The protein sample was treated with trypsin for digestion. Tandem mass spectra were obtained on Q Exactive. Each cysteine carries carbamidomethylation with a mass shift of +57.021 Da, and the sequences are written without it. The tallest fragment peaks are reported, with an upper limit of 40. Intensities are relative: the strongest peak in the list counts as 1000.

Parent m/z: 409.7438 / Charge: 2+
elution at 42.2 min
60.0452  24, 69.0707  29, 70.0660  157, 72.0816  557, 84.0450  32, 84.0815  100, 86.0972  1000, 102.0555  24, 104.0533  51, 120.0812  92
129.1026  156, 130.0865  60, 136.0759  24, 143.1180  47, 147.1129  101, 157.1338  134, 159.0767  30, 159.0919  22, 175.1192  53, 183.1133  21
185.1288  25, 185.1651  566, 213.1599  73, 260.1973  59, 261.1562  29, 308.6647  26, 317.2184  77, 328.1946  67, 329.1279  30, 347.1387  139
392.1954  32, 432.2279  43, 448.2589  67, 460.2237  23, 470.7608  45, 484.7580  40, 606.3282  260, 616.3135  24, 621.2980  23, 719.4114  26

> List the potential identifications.
VISAMGIK (confidence 0.99)

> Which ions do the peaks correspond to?
60.05 is S immonium; 72.08 is V immonium; 84.08 is K-NH3 immonium; 86.10 is L/I immonium; 104.05 is M immonium; 129.10 is y_1-H2O; 130.09 is y_1-NH3; 147.11 is y_1; 159.08 is int SA; 185.17 is a_2; 213.16 is b_2; 260.20 is y_2; 317.22 is y_3; 347.14 is int SAMG; 448.26 is y_4; 606.33 is y_6; 719.41 is y_7

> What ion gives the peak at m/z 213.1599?
m/z 213.1599 is labelled b_2, which refers to the first 2 residues (VI), charge 1+.

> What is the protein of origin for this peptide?
Medium-chain acyl-CoA ligase ACSF2, mitochondrial (acsf2, A0A8C4DG55), residues 389 to 396.